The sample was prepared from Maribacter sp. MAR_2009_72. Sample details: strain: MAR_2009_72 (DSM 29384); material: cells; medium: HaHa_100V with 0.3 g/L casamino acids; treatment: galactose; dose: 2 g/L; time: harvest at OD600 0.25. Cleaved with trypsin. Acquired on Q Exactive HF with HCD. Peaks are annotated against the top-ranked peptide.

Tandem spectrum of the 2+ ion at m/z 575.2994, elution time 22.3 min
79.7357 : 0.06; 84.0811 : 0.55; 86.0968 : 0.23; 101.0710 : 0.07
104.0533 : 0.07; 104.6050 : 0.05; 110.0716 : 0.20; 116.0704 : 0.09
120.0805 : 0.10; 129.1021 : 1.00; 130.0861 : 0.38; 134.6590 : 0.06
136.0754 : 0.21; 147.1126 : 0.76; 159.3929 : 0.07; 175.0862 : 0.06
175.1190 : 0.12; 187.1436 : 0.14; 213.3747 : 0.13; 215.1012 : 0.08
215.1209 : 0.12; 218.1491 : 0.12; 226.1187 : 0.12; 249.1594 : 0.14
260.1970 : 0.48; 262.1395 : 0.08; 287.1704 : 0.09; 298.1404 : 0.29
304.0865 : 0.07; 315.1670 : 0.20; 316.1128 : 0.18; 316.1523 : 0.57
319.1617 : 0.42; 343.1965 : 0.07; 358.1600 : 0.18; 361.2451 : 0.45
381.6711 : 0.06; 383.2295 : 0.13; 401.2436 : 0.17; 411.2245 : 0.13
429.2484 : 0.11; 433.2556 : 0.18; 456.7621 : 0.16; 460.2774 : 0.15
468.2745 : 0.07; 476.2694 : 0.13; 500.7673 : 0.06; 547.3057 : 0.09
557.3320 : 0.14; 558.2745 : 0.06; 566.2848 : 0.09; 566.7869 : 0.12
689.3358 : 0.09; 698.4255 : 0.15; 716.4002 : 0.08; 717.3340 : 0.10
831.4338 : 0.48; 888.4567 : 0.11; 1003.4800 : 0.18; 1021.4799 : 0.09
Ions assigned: 84.0811 imm. K-NH3, 86.0968 imm. L/I, 129.1021 y1-H2O+, 130.0861 y1-NH3+, 136.0754 imm. Y, 147.1126 y1+, 249.1594 a2+, 262.1395 y2+, 319.1617 y3+, 433.2556 b3+, 566.7869 precursor-NH3++, 717.3340 y7+, 831.4338 b7+, 888.4567 b8+, 1003.4800 b9+
Sequence: YLRPSVDGDK [high]
Modifications: none
Precursor mass error: +1.4 ppm
Explained intensity: 44%
Cleavages seen: 4 of 9
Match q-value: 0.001
Measured neutral mass: 1148.584 Da
Order taken from the database: Y1-R3, P4-D7